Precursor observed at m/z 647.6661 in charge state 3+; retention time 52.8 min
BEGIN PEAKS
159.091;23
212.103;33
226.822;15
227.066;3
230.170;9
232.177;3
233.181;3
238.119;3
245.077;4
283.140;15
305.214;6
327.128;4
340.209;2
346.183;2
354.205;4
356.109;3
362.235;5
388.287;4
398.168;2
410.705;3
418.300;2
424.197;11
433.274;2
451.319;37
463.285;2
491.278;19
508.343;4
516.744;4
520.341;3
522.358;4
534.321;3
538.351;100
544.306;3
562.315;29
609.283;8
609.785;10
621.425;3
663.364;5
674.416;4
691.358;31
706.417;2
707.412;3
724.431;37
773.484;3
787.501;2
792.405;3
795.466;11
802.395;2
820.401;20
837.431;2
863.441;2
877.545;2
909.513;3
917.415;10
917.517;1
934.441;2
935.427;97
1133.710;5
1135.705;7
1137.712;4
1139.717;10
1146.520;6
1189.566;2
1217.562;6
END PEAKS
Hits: {"[+304.2071]-GEAEEDPNAWSK[+304.2071]": "99%"}
PTMs: a TMTpro tag on the N-terminus and a TMTpro tag on K12
Molecular formula: C72[13C]14H131N17[15N]4O29
Calculated monoisotopic mass: 1939.9773 Da
Error: -0.4 ppm
Protein: Adventurous gliding motility protein S (aglS, Q6MPL2)
Residues: 142-153
Taxon: Bdellovibrio bacteriovorus
Annotated peaks:
| m/z | ion |
|---|---|
| 538.35 | y2 |
| 935.43 | b6 |
| 724.43 | y3 |
| 451.32 | y1 |
| 212.10 | internal-PN |
| 691.36 | b4 |
| 562.32 | b3 |
| 159.09 | Imm-W |
| 820.40 | b5 |
| 491.28 | b2 |
| 283.14 | internal-PNA |
| 795.47 | y4 |
| 917.42 | b6-18 |
| 305.21 | whole tag |
| 1146.52 | b8 |
| 1217.56 | b9 |
| 663.36 | a4 |
| 362.24 | b1 |
| 327.13 | internal-DPN |
| 354.21 | y3-17^2+ |
| 245.08 | internal-ED |
| 534.32 | a3 |
| 909.51 | y5 |
| 544.31 | b3-18 |
| 792.41 | a5 |
| 227.07 | internal-ED-18 |
| 520.34 | y2-18 |
| 398.17 | internal-DPNA |
| 802.40 | b5-18 |
| 463.29 | a2 |
| 1189.57 | a9 |
| 706.42 | y3-18 |

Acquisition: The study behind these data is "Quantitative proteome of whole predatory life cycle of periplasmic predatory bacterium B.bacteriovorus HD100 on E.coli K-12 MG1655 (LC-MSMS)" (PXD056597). Sample: Bdellovibrio bacteriovorus HD100. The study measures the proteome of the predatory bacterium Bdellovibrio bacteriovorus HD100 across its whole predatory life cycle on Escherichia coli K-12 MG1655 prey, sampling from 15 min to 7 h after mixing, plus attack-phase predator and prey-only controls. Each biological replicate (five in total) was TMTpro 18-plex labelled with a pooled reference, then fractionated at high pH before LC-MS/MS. The protease used was trypsin. Which instrument? Orbitrap Fusion Lumos.